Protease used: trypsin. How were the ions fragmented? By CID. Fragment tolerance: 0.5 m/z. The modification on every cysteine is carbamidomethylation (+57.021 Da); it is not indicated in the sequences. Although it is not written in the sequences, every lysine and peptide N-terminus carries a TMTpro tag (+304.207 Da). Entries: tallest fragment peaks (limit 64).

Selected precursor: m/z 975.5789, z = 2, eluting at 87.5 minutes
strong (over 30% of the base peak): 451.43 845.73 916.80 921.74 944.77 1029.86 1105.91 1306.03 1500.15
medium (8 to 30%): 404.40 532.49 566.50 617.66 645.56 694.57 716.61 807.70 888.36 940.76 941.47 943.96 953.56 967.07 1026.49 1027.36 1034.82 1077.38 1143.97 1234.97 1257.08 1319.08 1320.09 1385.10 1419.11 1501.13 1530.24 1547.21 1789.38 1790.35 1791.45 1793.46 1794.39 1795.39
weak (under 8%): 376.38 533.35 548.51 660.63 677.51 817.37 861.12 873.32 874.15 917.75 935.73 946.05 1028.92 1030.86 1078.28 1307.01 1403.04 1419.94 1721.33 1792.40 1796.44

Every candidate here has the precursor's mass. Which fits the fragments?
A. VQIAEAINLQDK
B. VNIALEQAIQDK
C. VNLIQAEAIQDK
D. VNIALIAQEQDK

VQIAEAINLQDK, choice A. Totals of matched b and y ions: 23 for A, 14 for B, 15 for C and 11 for D.

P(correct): 0.99
Identified fragments:
- y5, 921.74
- y1, 451.43
- b11, 1500.15
- b7, 1029.86
- y9, 1306.03
- b6, 916.80
- b5, 845.73
- y7, 1105.91
- y11, 1547.21
- b3, 645.56
- b1, 404.40
- b2, 532.49
- y6, 1034.82
- b4, 716.61
- b9, 1257.08
- y8, 1234.97
- b8, 1143.97
- y3, 694.57
- y2, 566.50
- y4, 807.70
- y10, 1419.11
- p-H2O^2+, 967.07
- b10, 1385.10
- b11 isotope, 1501.13
- a3, 617.66
- y2-H2O, 548.51
- y9 isotope, 1307.01
- b6 isotope, 917.75
- y3-NH3, 677.51
- b7 isotope, 1030.86
- y10 isotope, 1419.94
- a1, 376.38
- b2 isotope, 533.35